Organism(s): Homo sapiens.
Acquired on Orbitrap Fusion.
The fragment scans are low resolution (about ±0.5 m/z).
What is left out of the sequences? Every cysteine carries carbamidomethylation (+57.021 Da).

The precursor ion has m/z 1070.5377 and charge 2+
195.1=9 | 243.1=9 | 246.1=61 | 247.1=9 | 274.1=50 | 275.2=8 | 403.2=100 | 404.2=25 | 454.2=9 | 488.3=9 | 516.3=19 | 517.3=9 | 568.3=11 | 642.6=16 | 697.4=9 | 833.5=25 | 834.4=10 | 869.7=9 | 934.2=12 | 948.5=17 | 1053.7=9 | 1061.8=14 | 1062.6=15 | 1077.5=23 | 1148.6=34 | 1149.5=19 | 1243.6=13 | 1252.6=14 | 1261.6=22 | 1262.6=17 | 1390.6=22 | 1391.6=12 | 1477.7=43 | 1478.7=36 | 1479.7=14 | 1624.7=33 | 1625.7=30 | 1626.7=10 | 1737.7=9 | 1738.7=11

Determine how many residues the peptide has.
17 residues long.

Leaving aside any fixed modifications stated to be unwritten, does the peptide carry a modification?
Yes. To be listed: a heavy SILAC label on K12, a heavy SILAC label on K16 and a heavy SILAC label on K17.

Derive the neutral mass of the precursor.
It is 2139.061 Da, since (m/z − 1.00728) × 2 gives that value.

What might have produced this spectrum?
CLELFSELAEDK(+8.01)ENYK(+8.01)K(+8.01) (0.99)

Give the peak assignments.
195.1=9 [?] | 243.1=9 [?] | 246.1=61 [a_2] | 247.1=9 [?] | 274.1=50 [b_2] | 275.2=8 [?] | 403.2=100 [b_3] | 404.2=25 [b_3 M+1] | 454.2=9 [y_3] | 488.3=9 [a_4] | 516.3=19 [b_4] | 517.3=9 [?] | 568.3=11 [y_4] | 642.6=16 [?] | 697.4=9 [y_5] | 833.5=25 [y_6] | 834.4=10 [y_6 M+1] | 869.7=9 [y_14(2+)] | 934.2=12 [y_15(2+)] | 948.5=17 [y_7] | 1053.7=9 [?] | 1061.8=14 [prec-H2O(2+)] | 1062.6=15 [?] | 1077.5=23 [y_8] | 1148.6=34 [y_9] | 1149.5=19 [y_9 M+1] | 1243.6=13 [y_10-H2O] | 1252.6=14 [?] | 1261.6=22 [y_10] | 1262.6=17 [y_10 M+1] | 1390.6=22 [y_11] | 1391.6=12 [y_11 M+1] | 1477.7=43 [y_12] | 1478.7=36 [y_12 M+1] | 1479.7=14 [?] | 1624.7=33 [y_13] | 1625.7=30 [y_13 M+1] | 1626.7=10 [?] | 1737.7=9 [?] | 1738.7=11 [?]

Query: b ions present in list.
b2, b3 and b4.

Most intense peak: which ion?
m/z 403.2 corresponds to b_3, i.e. the first 3 residues (CLE), charge 1+.